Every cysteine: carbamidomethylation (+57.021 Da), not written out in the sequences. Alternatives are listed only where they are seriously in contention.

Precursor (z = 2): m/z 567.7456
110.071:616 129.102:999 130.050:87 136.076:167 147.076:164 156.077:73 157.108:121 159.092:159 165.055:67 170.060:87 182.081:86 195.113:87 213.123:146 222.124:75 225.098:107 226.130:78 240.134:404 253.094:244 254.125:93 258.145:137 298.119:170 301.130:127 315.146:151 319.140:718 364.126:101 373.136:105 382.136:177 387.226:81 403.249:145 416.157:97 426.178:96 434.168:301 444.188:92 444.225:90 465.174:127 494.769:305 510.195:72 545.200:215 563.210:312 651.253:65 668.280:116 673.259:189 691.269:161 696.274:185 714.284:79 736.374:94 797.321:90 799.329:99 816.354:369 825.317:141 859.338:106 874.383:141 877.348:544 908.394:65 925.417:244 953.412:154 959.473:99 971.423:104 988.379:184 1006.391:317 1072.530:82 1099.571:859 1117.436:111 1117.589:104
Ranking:
1. KEWQEDHY, near certain
PTMs: none
Molecular formula: C51H67N13O17
Calculated monoisotopic mass: 1133.4778 Da
Cleavages seen: 7 of 7
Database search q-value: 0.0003
Source protein: Cytochrome b-c1 complex subunit 1, mitochondrial (ucr-1, P98080)
Position in protein: 207-214
Organism: Caenorhabditis elegans
Fragment ions: 110.071 [imm. H] | 136.076 [imm. Y] | 159.092 [imm. W] | 182.081 [y_1] | 225.098 [DH-CO internal] | 240.134 [b_2-H2O] | 253.094 [DH internal] | 258.145 [b_2] | 301.130 [y_2-H2O] | 315.146 [WQ internal] | 319.140 [y_2] | 364.126 [EDH-H2O internal] | 373.136 [QED internal] | 382.136 [EDH internal] | 416.157 [y_3-H2O] | 426.178 [EWQ-H2O internal] | 434.168 [y_3] | 444.188 [EWQ internal] | 444.225 [b_3] | 510.195 [QEDH internal] | 545.200 [y_4-H2O] | 563.210 [y_4] | 673.259 [y_5-H2O] | 691.269 [y_5] | 799.329 [b_6-NH3] | 816.354 [b_6] | 859.338 [y_6-H2O] | 877.348 [y_6] | 925.417 [a_7] | 953.412 [b_7] | 988.379 [y_7-H2O] | 1006.391 [y_7]

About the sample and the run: Sample origin: Caenorhabditis elegans. Recorded for this sample: strain: syp-4::ha(ie29); gfp::cosa-1(meIs8); genotype: HA-tagged SYP-4, GFP-tagged COSA-1; material: meiotic nuclei from germline; time: young adult (48 hours after L1); medium: peptone-enriched nematode growth medium with E. coli OP50; treatment: bait: anti-HA antibody (SYP-4::HA); extract: anti-HA immunoprecipitation, in-gel digestion. Proteins were digested with chymotrypsin.